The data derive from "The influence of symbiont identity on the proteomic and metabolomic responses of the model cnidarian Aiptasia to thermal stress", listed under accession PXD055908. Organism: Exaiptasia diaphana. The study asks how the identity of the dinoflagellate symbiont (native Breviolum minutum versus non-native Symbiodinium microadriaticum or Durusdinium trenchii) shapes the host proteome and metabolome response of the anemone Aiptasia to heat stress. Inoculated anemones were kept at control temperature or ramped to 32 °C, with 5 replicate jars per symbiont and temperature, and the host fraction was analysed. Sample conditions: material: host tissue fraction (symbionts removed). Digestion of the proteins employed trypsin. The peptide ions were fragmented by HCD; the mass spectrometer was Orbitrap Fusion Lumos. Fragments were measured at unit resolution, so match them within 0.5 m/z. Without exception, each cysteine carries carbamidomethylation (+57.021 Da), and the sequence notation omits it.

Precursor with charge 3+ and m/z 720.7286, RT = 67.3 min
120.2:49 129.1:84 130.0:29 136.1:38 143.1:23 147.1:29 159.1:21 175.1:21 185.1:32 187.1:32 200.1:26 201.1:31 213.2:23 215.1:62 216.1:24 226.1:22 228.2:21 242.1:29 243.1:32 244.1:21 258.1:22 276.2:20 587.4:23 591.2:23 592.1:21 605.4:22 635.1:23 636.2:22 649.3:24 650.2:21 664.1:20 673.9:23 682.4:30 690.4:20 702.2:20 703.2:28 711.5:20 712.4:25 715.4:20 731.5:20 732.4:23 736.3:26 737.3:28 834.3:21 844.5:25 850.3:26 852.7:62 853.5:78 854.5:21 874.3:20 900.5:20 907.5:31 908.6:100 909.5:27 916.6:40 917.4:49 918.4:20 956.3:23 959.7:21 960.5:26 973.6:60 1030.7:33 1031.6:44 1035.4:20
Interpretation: VDLQNQVQSLKEELNFKK
Confidence: near certain
Modified residues: none
Precursor error: +2.5 ppm
Cleavages seen: 10 of 17
From protein: Lamin (A0A913XHC1)
Species: Exaiptasia diaphana
Interpreted peaks:
120.2 immonium F
129.1 y1-H2O
147.1 y1
187.1 a2
215.1 b2
258.1 y2-NH3
649.3 y5
682.4 y11(2+)
732.4 y12(2+)
852.7 y14(2+)
907.5 y7
917.4 y15(2+)
973.6 y16(2+)
1030.7 y17(2+)
1035.4 y8